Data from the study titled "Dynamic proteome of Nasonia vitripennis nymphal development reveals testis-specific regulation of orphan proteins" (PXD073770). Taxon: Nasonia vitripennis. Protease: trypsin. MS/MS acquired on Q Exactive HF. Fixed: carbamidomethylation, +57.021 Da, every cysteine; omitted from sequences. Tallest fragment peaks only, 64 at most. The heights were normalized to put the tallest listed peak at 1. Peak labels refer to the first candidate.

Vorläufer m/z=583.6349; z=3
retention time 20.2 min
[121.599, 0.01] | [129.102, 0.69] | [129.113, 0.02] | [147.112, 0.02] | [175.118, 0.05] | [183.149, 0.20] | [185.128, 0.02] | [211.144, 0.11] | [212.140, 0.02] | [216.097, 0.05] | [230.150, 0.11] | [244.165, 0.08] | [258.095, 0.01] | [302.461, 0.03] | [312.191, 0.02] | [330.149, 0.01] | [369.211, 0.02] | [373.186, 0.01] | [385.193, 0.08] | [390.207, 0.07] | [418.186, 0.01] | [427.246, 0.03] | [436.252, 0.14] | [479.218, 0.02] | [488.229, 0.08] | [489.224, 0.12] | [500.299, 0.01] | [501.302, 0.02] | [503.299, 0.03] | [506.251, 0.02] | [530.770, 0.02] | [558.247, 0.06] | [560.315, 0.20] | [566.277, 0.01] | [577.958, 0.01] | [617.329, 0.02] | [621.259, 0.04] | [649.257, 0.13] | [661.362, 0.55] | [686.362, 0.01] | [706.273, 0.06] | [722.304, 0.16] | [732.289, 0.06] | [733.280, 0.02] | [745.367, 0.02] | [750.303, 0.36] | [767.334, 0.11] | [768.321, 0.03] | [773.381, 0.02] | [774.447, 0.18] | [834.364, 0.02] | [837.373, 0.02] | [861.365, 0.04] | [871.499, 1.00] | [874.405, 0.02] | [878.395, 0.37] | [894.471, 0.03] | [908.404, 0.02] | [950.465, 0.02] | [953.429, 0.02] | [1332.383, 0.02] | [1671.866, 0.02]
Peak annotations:
129.113,a1
175.118,y1
183.149,internal-PI-CO
211.144,internal-PI
212.140,internal-TK-H2O
216.097,internal-GGT
230.150,internal-TK
312.191,internal-PIT
369.211,internal-PITG
373.186,y4-NH3
390.207,y4
418.186,b3
427.246,y9-H2O++
436.252,y9++
479.218,b8-H2O++
488.229,b8++
489.224,b4
500.299,y10++
503.299,y5
560.315,y6
577.958,prec-NH3+++
621.259,a5
649.257,b5
661.362,y7
722.304,a6
732.289,b6-H2O
733.280,b6-NH3
750.303,b6
774.447,y8
861.365,b7-NH3
871.499,y9
878.395,b7
Peptide candidates: {"RCTACTKPITGIGGTR": 0.99}
Modifications: only the fixed ones
Elemental formula: C70H125N25O23S2
Intensity explained: 74%
Bond coverage: 11 of 15
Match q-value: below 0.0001
Neutral mass: 1747.883 Da